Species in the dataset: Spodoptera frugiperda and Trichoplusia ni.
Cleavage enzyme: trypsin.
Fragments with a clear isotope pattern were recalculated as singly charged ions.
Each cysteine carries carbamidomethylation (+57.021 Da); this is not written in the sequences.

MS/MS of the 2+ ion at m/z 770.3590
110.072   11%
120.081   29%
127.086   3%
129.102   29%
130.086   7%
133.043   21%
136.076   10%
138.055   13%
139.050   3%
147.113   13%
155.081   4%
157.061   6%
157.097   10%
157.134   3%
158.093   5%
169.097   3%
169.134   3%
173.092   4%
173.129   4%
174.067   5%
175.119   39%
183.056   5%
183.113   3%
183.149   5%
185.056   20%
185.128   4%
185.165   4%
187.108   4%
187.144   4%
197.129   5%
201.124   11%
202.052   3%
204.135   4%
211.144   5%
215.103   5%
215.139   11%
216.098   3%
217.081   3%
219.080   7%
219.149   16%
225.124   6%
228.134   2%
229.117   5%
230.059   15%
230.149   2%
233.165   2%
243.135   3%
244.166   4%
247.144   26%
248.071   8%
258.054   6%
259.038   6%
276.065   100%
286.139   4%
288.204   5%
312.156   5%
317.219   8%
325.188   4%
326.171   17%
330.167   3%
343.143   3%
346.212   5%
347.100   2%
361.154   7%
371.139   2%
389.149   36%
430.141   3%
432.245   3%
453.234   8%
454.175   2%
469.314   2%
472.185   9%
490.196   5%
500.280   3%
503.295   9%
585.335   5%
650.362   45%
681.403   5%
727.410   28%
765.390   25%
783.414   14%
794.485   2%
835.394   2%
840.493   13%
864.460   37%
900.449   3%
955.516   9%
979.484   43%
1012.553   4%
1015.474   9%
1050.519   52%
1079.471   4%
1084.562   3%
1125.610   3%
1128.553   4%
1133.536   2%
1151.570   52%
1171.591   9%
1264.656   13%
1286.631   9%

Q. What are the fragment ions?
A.
276.065 b2+
1050.519 y9+
1151.570 y10+
650.362 y5+
979.484 y8+
175.119 y1+
864.460 y7+
389.149 b3+
120.081 F immonium
765.390 y6+
133.043 a1+
1264.656 y11+
215.139 LT internal
201.124 DL-CO internal
472.185 b4-H2O+
503.295 y4+
248.071 a2+
361.154 a3+
258.054 b2-H2O+
229.117 DL internal
158.093 y1-NH3+
288.204 y2+
197.129 LT-H2O internal
215.103 DV internal
312.156 DLT-H2O internal
490.196 b4+
173.092 TA internal
286.139 ADV internal
155.081 TA-H2O internal
187.144 LT-CO internal
187.108 DV-CO internal
330.167 DLT internal
216.098 SQ internal
371.139 b3-H2O+

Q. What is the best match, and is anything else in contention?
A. CDLTADVDFSQLR (99%)

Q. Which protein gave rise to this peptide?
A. Protein arginine methyltransferase NDUFAF7 (SFRICE_028539, A0A2H1V8W4, Spodoptera frugiperda), residues 377 to 389 (other genes whose proteins hold it: 2).